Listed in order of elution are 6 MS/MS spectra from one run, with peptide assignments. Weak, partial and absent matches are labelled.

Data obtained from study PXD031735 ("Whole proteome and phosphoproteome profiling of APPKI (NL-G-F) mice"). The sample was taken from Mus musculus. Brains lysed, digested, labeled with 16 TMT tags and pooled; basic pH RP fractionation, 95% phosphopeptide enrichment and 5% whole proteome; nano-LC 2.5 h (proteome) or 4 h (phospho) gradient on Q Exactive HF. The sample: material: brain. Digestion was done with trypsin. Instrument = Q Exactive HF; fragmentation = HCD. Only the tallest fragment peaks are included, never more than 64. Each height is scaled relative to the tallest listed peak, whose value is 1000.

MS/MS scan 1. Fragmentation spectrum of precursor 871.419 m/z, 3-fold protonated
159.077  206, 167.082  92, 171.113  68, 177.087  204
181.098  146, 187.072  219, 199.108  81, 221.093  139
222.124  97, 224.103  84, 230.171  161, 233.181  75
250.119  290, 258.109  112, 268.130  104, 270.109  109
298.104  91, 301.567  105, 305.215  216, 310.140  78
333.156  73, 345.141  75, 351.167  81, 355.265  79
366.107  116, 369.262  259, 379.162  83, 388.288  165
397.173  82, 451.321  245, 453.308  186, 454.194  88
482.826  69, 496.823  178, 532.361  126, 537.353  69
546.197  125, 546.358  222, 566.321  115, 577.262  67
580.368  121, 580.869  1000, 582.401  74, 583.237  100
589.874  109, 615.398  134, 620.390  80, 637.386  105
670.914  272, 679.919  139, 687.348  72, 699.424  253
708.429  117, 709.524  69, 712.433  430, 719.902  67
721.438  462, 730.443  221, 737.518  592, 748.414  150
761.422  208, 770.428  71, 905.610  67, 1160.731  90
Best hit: [TMTpro]-K[TMTpro]PASVS[Phospho]PTTPTS[Phospho]PTEGEAS
Confidence in the match: toss-up
Could also be: [TMTpro]-K[TMTpro]PASVS[Phospho]PTT[Phospho]PTSPTEGEAS - long shot; [TMTpro]-K[TMTpro]PASVS[Phospho]PTTPTSPT[Phospho]EGEAS - long shot; [TMTpro]-K[TMTpro]PASVS[Phospho]PTTPT[Phospho]SPTEGEAS - long shot
The peaks do not settle the modification site.
Measured neutral mass: 2611.235 Da
Fragment matches under the best match:
159.077  206 y2-H2O, 167.082  92 n/a, 171.113  68 n/a, 177.087  204 y2
181.098  146 n/a, 187.072  219 n/a, 199.108  81 n/a, 221.093  139 n/a
222.124  97 n/a, 224.103  84 n/a, 230.171  161 n/a, 233.181  75 n/a
250.119  290 n/a, 258.109  112 int. GEA, 268.130  104 n/a, 270.109  109 n/a
298.104  91 n/a, 301.567  105 n/a, 305.215  216 whole tag, 310.140  78 n/a
333.156  73 n/a, 345.141  75 y4-H2O, 351.167  81 n/a, 355.265  79 n/a
366.107  116 int. S[Phospho]PT, 369.262  259 b1++, 379.162  83 n/a, 388.288  165 n/a
397.173  82 n/a, 451.321  245 n/a, 453.308  186 b3++, 454.194  88 n/a
482.826  69 n/a, 496.823  178 b4++, 532.361  126 n/a, 537.353  69 b5-H2O++
546.197  125 n/a, 546.358  222 b5++, 566.321  115 n/a, 577.262  67 n/a
580.368  121 n/a, 580.869  1000 b6-H3PO4++, 582.401  74 n/a, 583.237  100 n/a
589.874  109 n/a, 615.398  134 n/a, 620.390  80 n/a, 637.386  105 n/a
670.914  272 n/a, 679.919  139 b8-H3PO4++, 687.348  72 n/a, 699.424  253 n/a
708.429  117 n/a, 709.524  69 a1, 712.433  430 n/a, 719.902  67 b8-H2O++
721.438  462 n/a, 730.443  221 b9-H3PO4++, 737.518  592 b1, 748.414  150 n/a
761.422  208 n/a, 770.428  71 b9-H2O++, 905.610  67 b3, 1160.731  90 b6-H3PO4

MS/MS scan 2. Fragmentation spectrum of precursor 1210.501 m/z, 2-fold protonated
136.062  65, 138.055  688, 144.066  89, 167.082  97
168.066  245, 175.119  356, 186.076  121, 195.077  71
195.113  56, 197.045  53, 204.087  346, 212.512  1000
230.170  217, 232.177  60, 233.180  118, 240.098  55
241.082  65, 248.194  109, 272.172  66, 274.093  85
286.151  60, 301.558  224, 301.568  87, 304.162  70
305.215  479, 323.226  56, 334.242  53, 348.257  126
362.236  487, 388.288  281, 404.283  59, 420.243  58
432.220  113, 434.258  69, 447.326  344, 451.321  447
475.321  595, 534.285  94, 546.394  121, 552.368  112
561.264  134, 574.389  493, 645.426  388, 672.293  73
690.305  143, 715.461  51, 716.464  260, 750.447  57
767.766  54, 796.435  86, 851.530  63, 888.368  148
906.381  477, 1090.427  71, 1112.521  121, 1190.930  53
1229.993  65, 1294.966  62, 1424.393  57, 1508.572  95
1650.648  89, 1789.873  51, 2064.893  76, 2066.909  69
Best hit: [TMTpro]-GLVAAYS[Phospho]GES[Phospho]DSEEEQER
Confidence in the match: toss-up
Could also be: [TMTpro]-GLVAAY[Phospho]SGES[Phospho]DSEEEQER - long shot; [TMTpro]-GLVAAY[Phospho]S[Phospho]GESDSEEEQER - long shot; [TMTpro]-GLVAAYS[Phospho]GESDS[Phospho]EEEQER - long shot
The peaks do not settle the modification site.
Measured neutral mass: 2418.987 Da
Fragment matches under the best match:
136.062  65 n/a, 138.055  688 n/a, 144.066  89 n/a, 167.082  97 n/a
168.066  245 n/a, 175.119  356 y1, 186.076  121 n/a, 195.077  71 n/a
195.113  56 n/a, 197.045  53 n/a, 204.087  346 n/a, 212.512  1000 n/a
230.170  217 n/a, 232.177  60 n/a, 233.180  118 n/a, 240.098  55 n/a
241.082  65 n/a, 248.194  109 n/a, 272.172  66 n/a, 274.093  85 n/a
286.151  60 y2-H2O, 301.558  224 n/a, 301.568  87 n/a, 304.162  70 y2
305.215  479 whole tag, 323.226  56 n/a, 334.242  53 a1, 348.257  126 n/a
362.236  487 b1, 388.288  281 n/a, 404.283  59 n/a, 420.243  58 n/a
432.220  113 y3, 434.258  69 n/a, 447.326  344 a2, 451.321  447 n/a
475.321  595 b2, 534.285  94 n/a, 546.394  121 a3, 552.368  112 n/a
561.264  134 y4, 574.389  493 b3, 645.426  388 b4, 672.293  73 y5-H2O
690.305  143 y5, 715.461  51 n/a, 716.464  260 b5, 750.447  57 n/a
767.766  54 n/a, 796.435  86 n/a, 851.530  63 n/a, 888.368  148 y7-H2O
906.381  477 y7, 1090.427  71 y9-H3PO4, 1112.521  121 n/a, 1190.930  53 n/a
1229.993  65 n/a, 1294.966  62 n/a, 1424.393  57 n/a, 1508.572  95 n/a
1650.648  89 n/a, 1789.873  51 n/a, 2064.893  76 n/a, 2066.909  69 n/a

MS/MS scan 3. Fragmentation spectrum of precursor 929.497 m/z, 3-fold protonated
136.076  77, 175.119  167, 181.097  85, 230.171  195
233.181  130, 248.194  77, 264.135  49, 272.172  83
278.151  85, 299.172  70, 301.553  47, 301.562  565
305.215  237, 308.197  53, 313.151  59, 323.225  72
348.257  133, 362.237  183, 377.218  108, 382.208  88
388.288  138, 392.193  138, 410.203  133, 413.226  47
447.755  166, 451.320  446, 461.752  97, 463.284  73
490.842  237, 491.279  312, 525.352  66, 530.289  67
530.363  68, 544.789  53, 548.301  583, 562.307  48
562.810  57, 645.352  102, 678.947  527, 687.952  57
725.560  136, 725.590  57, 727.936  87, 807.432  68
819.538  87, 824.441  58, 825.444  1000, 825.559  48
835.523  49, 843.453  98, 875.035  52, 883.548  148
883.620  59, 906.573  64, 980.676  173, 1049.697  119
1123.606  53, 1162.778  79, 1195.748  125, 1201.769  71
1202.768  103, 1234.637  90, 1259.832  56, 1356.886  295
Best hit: [TMTpro]-GEGPPT[Phospho]PPSQPPLS[Phospho]PK[TMTpro]K[TMTpro]
Confidence in the match: near certain
Matched intensity: 57%
Measured neutral mass: 2785.469 Da
Residues whose order the peaks leave open: P5-Q10, P11-S14
Fragment matches:
136.076  77 n/a, 175.119  167 n/a, 181.097  85 n/a, 230.171  195 n/a
233.181  130 n/a, 248.194  77 n/a, 264.135  49 n/a, 272.172  83 n/a
278.151  85 n/a, 299.172  70 n/a, 301.553  47 n/a, 301.562  565 n/a
305.215  237 whole tag, 308.197  53 int. PPL, 313.151  59 int. PSQ, 323.225  72 n/a
348.257  133 n/a, 362.237  183 b1, 377.218  108 n/a, 382.208  88 n/a
388.288  138 n/a, 392.193  138 n/a, 410.203  133 int. PPSQ, 413.226  47 n/a
447.755  166 n/a, 451.320  446 y1, 461.752  97 n/a, 463.284  73 a2
490.842  237 y3++, 491.279  312 b2, 525.352  66 y4-H3PO4++, 530.289  67 b3-H2O
530.363  68 int. PK[TMTpro], 544.789  53 n/a, 548.301  583 b3, 562.307  48 n/a
562.810  57 n/a, 645.352  102 b4, 678.947  527 y7-H3PO4++, 687.952  57 n/a
725.560  136 n/a, 725.590  57 n/a, 727.936  87 y7++, 807.432  68 n/a
819.538  87 n/a, 824.441  58 n/a, 825.444  1000 b6-H3PO4, 825.559  48 n/a
835.523  49 n/a, 843.453  98 n/a, 875.035  52 n/a, 883.548  148 y11-H3PO4++
883.620  59 y2, 906.573  64 n/a, 980.676  173 y3, 1049.697  119 y4-H3PO4
1123.606  53 n/a, 1162.778  79 y5-H3PO4, 1195.748  125 n/a, 1201.769  71 n/a
1202.768  103 n/a, 1234.637  90 b10-H3PO4, 1259.832  56 y6-H3PO4, 1356.886  295 y7-H3PO4

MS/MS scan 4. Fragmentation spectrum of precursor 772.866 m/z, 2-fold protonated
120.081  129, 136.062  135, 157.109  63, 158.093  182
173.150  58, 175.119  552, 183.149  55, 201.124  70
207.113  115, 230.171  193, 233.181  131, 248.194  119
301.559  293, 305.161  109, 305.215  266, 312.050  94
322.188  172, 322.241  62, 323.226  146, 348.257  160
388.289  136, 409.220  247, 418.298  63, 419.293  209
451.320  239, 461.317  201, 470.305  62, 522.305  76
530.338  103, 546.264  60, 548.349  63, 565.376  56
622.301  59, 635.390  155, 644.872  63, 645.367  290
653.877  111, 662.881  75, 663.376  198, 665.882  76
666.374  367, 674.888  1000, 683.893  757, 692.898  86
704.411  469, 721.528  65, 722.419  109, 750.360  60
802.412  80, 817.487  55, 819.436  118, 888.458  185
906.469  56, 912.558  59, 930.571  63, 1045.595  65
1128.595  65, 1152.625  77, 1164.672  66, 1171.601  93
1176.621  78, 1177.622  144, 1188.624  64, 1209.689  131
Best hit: [TMTpro]-RS[Phospho]DS[Phospho]LLSFR
Confidence in the match: near certain
Matched intensity: 31%
Measured neutral mass: 1543.717 Da
Residues whose order the peaks leave open: S2-S4
Fragment matches:
120.081  129 immonium F, 136.062  135 n/a, 157.109  63 y1-H2O, 158.093  182 y1-NH3
173.150  58 n/a, 175.119  552 y1, 183.149  55 n/a, 201.124  70 n/a
207.113  115 n/a, 230.171  193 n/a, 233.181  131 n/a, 248.194  119 n/a
301.559  293 n/a, 305.161  109 y2-NH3, 305.215  266 whole tag, 312.050  94 n/a
322.188  172 y2, 322.241  62 n/a, 323.226  146 n/a, 348.257  160 n/a
388.289  136 n/a, 409.220  247 y3, 418.298  63 n/a, 419.293  209 n/a
451.320  239 n/a, 461.317  201 b1, 470.305  62 n/a, 522.305  76 y4
530.338  103 b2-H3PO4, 546.264  60 n/a, 548.349  63 n/a, 565.376  56 n/a
622.301  59 n/a, 635.390  155 y5, 644.872  63 n/a, 645.367  290 b3-H3PO4
653.877  111 n/a, 662.881  75 n/a, 663.376  198 n/a, 665.882  76 n/a
666.374  367 n/a, 674.888  1000 n/a, 683.893  757 n/a, 692.898  86 n/a
704.411  469 y6-H3PO4, 721.528  65 n/a, 722.419  109 n/a, 750.360  60 n/a
802.412  80 n/a, 817.487  55 n/a, 819.436  118 y7-H3PO4, 888.458  185 n/a
906.469  56 n/a, 912.558  59 n/a, 930.571  63 n/a, 1045.595  65 n/a
1128.595  65 n/a, 1152.625  77 n/a, 1164.672  66 n/a, 1171.601  93 n/a
1176.621  78 n/a, 1177.622  144 n/a, 1188.624  64 n/a, 1209.689  131 n/a

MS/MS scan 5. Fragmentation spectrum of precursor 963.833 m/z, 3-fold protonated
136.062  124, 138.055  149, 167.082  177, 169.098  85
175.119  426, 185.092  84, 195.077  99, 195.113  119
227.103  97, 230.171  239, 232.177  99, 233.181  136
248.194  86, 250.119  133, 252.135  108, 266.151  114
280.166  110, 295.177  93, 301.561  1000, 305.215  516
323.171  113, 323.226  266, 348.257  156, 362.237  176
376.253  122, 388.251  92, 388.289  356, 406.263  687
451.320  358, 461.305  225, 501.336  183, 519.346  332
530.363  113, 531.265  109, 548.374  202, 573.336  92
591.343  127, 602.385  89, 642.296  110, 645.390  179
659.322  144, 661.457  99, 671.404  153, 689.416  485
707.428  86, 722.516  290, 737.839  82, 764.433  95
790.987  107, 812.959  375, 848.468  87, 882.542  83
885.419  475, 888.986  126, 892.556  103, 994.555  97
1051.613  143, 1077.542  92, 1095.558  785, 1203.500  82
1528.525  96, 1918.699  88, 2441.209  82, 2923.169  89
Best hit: [TMTpro]-TITS[Phospho]PLTS[Phospho]PK[TMTpro]PLPEQGANNR
Confidence in the match: toss-up
Could also be: [TMTpro]-TITSPLT[Phospho]S[Phospho]PK[TMTpro]PLPEQGANNR - long shot; [TMTpro]-TIT[Phospho]SPLTS[Phospho]PK[TMTpro]PLPEQGANNR - long shot; [TMTpro]-TITS[Phospho]PLT[Phospho]SPK[TMTpro]PLPEQGANNR - long shot
The peaks do not settle the modification site.
Measured neutral mass: 2888.477 Da
Fragment matches under the best match:
136.062  124 n/a, 138.055  149 n/a, 167.082  177 n/a, 169.098  85 n/a
175.119  426 y1, 185.092  84 n/a, 195.077  99 n/a, 195.113  119 n/a
227.103  97 n/a, 230.171  239 n/a, 232.177  99 n/a, 233.181  136 n/a
248.194  86 n/a, 250.119  133 n/a, 252.135  108 n/a, 266.151  114 n/a
280.166  110 n/a, 295.177  93 n/a, 301.561  1000 n/a, 305.215  516 whole tag
323.171  113 n/a, 323.226  266 n/a, 348.257  156 n/a, 362.237  176 n/a
376.253  122 n/a, 388.251  92 n/a, 388.289  356 n/a, 406.263  687 b1
451.320  358 n/a, 461.305  225 n/a, 501.336  183 b2-H2O, 519.346  332 b2
530.363  113 n/a, 531.265  109 y5, 548.374  202 n/a, 573.336  92 n/a
591.343  127 n/a, 602.385  89 b3-H2O, 642.296  110 y6-NH3, 645.390  179 n/a
659.322  144 y6, 661.457  99 n/a, 671.404  153 n/a, 689.416  485 b4-H3PO4
707.428  86 n/a, 722.516  290 n/a, 737.839  82 n/a, 764.433  95 y11++
790.987  107 n/a, 812.959  375 y12++, 848.468  87 n/a, 882.542  83 n/a
885.419  475 y8, 888.986  126 n/a, 892.556  103 n/a, 994.555  97 n/a
1051.613  143 n/a, 1077.542  92 y10-H2O, 1095.558  785 y10, 1203.500  82 n/a
1528.525  96 n/a, 1918.699  88 n/a, 2441.209  82 n/a, 2923.169  89 n/a

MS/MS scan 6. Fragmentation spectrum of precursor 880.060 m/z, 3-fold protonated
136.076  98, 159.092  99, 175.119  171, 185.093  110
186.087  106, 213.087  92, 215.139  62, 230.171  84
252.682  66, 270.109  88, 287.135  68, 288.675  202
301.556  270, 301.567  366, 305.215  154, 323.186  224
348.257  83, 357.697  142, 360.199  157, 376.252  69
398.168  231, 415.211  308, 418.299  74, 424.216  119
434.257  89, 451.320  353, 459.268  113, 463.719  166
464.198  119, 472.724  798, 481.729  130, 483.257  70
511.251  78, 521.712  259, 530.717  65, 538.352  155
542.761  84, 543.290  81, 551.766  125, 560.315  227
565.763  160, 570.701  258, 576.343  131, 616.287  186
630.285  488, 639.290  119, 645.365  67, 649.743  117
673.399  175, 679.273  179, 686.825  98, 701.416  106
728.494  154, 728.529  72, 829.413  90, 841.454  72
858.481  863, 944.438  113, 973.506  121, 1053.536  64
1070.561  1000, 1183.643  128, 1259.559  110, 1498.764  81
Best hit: [TMTpro]-RDS[Phospho]S[Phospho]DDWEIPDGQITVGQR
Confidence in the match: near certain
Matched intensity: 51%
Measured neutral mass: 2637.158 Da
Residues whose order the peaks leave open: R1-D2, S3-D6, W7-E8, G12-Q13, G17-Q18
Fragment matches:
136.076  98 n/a, 159.092  99 immonium W, 175.119  171 y1, 185.093  110 int. PD-CO
186.087  106 int. GQ, 213.087  92 int. PD, 215.139  62 int. IT, 230.171  84 n/a
252.682  66 n/a, 270.109  88 int. PDG, 287.135  68 n/a, 288.675  202 b2++
301.556  270 n/a, 301.567  366 n/a, 305.215  154 whole tag, 323.186  224 b3-H3PO4++
348.257  83 n/a, 357.697  142 n/a, 360.199  157 y3, 376.252  69 n/a
398.168  231 int. PDGQ, 415.211  308 n/a, 418.299  74 n/a, 424.216  119 n/a
434.257  89 n/a, 451.320  353 n/a, 459.268  113 y4, 463.719  166 n/a
464.198  119 b5-H3PO4++, 472.724  798 n/a, 481.729  130 n/a, 483.257  70 n/a
511.251  78 int. PDGQI, 521.712  259 b6-H3PO4++, 530.717  65 n/a, 538.352  155 n/a
542.761  84 n/a, 543.290  81 y5-NH3, 551.766  125 n/a, 560.315  227 y5
565.763  160 n/a, 570.701  258 b6++, 576.343  131 b2, 616.287  186 n/a
630.285  488 n/a, 639.290  119 n/a, 645.365  67 b3-H3PO4, 649.743  117 n/a
673.399  175 y6, 679.273  179 b8-H3PO4++, 686.825  98 n/a, 701.416  106 n/a
728.494  154 n/a, 728.529  72 n/a, 829.413  90 n/a, 841.454  72 y8-NH3
858.481  863 y8, 944.438  113 n/a, 973.506  121 y9, 1053.536  64 y10-NH3
1070.561  1000 y10, 1183.643  128 y11, 1259.559  110 n/a, 1498.764  81 y13